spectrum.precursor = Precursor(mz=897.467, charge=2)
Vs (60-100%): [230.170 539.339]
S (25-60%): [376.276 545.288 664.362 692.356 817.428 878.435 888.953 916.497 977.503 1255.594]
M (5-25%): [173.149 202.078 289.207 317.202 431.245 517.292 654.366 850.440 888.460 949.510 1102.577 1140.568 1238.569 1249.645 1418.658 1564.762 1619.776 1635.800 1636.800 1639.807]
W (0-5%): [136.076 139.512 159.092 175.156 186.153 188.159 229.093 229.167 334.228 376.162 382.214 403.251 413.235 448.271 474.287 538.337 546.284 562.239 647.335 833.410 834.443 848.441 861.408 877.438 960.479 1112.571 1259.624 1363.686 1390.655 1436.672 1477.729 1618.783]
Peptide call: (tmt)-SNNFWVYDYK(tmt)
Probability: 99%
Close rivals: none close
Modifications: a TMT 6/10/11-plex tag on the N-terminus and a TMT 6/10/11-plex tag on K10 | Chemical formula: C80[13C]8H122N16[15N]2O22 | Calculated mass: 1792.9190 Da | Explained intensity: 85% | Backbone bonds with an ion: 9 of 9 | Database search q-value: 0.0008 | From protein: T9SS type A sorting domain-containing protein (EU348_14810, A0A411DPX4) | Location: 492-501 | Neutral mass: 1792.919 Da | Residues whose order the peaks leave open: none
Annotated peaks:
136.076  imm Y
159.092  imm W
229.093  int. NN
230.170  tag ion
289.207  a1
317.202  b1
376.162  int. NNF
376.276  y1
403.251  a2
413.235  b2-H2O
431.245  b2
517.292  a3
539.339  y2
545.288  b3
562.239  int. NNFW
654.366  y3
664.362  a4
692.356  b4
817.428  y4
850.440  a5
861.408  b5-NH3
878.435  b5
888.460  prec-H2O^2+
888.953  prec-NH3^2+
916.497  y5
949.510  a6
960.479  b6-NH3
977.503  b6
1102.577  y6
1112.571  a7
1140.568  b7
1238.569  b8-NH3
1249.645  y7
1255.594  b8
1363.686  y8
1390.655  a9
1418.658  b9
1477.729  y9

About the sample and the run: Species: Chryseobacterium sp. P567. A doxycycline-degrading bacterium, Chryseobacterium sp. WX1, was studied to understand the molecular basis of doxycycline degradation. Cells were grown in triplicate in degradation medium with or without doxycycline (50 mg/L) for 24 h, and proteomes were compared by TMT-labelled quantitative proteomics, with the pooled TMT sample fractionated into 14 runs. Recorded for this sample: strain: WX1; material: cells; time: 24 h; medium: doxycycline degradation medium. Cleavage enzyme: trypsin. Instrument used: Orbitrap Exploris 480. Fragmentation used: HCD.